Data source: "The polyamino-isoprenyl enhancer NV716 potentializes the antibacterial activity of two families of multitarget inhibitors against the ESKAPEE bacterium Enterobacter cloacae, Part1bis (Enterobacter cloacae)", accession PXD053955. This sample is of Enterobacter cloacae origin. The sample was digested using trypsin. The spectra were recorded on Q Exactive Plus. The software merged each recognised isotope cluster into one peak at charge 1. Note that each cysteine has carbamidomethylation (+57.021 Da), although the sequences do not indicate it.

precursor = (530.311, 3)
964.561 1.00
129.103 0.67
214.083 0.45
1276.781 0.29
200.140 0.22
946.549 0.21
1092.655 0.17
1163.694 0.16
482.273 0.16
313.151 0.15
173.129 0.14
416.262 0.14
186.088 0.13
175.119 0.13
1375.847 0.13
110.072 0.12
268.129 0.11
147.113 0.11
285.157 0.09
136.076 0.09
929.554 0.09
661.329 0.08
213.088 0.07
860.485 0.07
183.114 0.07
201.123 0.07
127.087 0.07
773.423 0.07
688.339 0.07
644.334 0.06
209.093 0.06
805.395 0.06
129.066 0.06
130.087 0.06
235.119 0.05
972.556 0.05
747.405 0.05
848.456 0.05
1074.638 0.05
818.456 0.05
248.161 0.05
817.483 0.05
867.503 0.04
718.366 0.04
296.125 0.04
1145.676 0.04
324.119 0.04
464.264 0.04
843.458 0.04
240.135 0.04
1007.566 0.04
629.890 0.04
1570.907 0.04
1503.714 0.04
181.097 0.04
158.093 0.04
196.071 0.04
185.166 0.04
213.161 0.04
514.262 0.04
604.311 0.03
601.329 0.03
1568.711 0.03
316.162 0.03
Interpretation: [+27.9949]-GQVLAKPGSIKPHTK (80%)
Measured neutral mass: 1587.911 Da
Peaks accounted for:
110.072: immonium H
129.103: y1-H2O+
130.087: y1-NH3+
147.113: y1+
173.129: int. SI-CO
183.114: int. SI-H2O
185.166: int. VL-CO
186.088: a2+
196.071: b2-H2O+
200.140: int. AK
201.123: int. SI
213.161: int. VL
214.083: b2+
235.119: int. PH
248.161: y2+
285.157: a3+
296.125: b3-NH3+
313.151: b3+
464.264: y4-H2O+
482.273: y4+
629.890: y12-H2O++
867.503: y8+
946.549: y9-H2O+
964.561: y9+
1074.638: y10-H2O+
1092.655: y10+
1145.676: y11-H2O+
1163.694: y11+
1276.781: y12+
1375.847: y13+